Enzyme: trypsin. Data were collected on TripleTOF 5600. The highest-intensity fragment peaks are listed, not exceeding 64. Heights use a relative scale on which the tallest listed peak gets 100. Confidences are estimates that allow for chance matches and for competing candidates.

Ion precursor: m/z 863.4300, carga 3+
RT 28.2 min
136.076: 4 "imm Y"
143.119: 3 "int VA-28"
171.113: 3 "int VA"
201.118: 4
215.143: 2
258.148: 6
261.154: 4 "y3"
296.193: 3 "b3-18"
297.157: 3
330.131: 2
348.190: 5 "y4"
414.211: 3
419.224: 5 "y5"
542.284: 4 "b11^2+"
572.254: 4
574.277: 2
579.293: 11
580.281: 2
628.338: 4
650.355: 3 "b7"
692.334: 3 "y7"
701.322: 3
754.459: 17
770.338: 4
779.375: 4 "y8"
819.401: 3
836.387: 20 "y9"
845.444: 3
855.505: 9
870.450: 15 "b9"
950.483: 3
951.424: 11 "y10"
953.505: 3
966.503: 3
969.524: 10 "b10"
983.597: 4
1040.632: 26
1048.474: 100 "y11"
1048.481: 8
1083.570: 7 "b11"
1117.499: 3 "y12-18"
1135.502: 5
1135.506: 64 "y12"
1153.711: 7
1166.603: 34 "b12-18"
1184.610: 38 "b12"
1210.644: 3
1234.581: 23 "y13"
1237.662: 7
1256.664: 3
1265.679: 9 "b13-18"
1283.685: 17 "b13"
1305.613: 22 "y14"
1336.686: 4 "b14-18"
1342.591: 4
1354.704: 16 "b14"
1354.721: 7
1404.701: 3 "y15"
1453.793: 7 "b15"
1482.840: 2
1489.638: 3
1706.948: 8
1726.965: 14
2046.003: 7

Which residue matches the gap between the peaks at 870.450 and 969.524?
The separation is 99.074, consistent with valine (V) at residue mass 99.068.

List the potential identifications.
VTLAGHAGYVNTVAVSPDGSLC[Carbamidomethyl]ASGGK, almost certain

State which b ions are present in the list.
b7, b9, b10, b11, b12, b13, b14 and b15.

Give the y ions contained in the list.
y3, y4, y5, y7, y8, y9, y10, y11, y12, y13, y14 and y15.

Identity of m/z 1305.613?
m/z 1305.613 = y14; the last 14 residues (AVSPDGSLCASGGK), charge 1+.

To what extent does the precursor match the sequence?
Theoretical m/z = 863.4306, thus error = -0.7 ppm.